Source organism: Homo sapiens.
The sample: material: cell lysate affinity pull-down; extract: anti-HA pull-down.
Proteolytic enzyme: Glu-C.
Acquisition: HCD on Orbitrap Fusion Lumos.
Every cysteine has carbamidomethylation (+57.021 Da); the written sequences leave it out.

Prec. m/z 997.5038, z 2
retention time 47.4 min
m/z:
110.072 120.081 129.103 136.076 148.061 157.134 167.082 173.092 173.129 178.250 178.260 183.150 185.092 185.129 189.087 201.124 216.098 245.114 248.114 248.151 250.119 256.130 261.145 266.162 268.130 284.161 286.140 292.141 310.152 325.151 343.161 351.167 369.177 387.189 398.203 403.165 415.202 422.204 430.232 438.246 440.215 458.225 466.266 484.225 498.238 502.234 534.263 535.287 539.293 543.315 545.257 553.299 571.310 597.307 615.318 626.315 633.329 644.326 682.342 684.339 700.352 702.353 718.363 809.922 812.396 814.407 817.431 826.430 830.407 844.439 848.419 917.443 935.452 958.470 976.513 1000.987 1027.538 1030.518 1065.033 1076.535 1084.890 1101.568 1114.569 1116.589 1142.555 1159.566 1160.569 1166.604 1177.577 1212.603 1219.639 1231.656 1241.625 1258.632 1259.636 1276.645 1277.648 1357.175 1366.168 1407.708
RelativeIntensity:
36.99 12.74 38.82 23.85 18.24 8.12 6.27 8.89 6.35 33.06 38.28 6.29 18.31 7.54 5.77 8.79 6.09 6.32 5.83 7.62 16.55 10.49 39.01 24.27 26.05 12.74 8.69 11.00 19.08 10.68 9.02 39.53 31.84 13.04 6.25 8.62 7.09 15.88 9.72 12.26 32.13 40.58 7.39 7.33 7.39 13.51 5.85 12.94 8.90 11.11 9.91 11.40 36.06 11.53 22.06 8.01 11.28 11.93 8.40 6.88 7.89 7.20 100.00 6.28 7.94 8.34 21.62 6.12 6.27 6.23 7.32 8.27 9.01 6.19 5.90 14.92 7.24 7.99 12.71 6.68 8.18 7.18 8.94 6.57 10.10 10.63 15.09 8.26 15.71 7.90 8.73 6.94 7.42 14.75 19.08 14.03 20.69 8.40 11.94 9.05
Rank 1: LSTMTVSQSLEVPSTTALE
Conf.: 0.99
Modifications: none; Formula: C84H144N20O33S; Error: +0.3 ppm; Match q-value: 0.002; Source protein: Protein SON (SON, P18583); Observed mass: 1992.993 Da
Assignments:
m/z 718.363: y7
m/z 458.225: internal QSLE
m/z 261.145: y2
m/z 571.310: internal PSTTAL
m/z 268.130: internal PST-H2O
m/z 615.318: b6-H2O
m/z 817.431: y8
m/z 1277.648: b12 13C
m/z 1259.636: b12-H2O 13C
m/z 148.061: y1
m/z 1177.577: b11
m/z 1160.569: b11-H2O 13C
m/z 1258.632: b12-H2O
m/z 1276.645: b12
m/z 387.189: internal PSTT
m/z 284.161: b3-H2O
m/z 633.329: b6
m/z 1159.566: b11-H2O
m/z 935.452: b9
m/z 201.124: b2
m/z 286.140: internal PST
m/z 917.443: b9-H2O
m/z 1030.518: b10-H2O
m/z 700.352: y7-H2O
m/z 848.419: b8
m/z 702.353: b7-H2O
m/z 415.202: b4-H2O
m/z 173.129: a2
m/z 830.407: b8-H2O
m/z 534.263: b5